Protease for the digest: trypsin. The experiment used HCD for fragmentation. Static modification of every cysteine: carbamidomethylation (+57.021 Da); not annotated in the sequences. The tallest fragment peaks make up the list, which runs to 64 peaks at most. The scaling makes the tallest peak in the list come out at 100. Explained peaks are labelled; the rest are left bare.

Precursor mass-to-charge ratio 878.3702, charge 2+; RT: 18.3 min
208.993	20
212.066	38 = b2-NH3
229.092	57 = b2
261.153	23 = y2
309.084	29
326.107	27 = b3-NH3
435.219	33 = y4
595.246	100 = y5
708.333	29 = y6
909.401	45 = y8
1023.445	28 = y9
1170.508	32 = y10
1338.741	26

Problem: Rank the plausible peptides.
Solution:
1. NNNQDFNSNICSSNK [99%]

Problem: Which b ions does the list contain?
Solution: b2.

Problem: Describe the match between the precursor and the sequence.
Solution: Error in ppm: -1.1 (calculated m/z 878.3712).

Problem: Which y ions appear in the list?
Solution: y2, y4, y5, y6, y8, y9 and y10.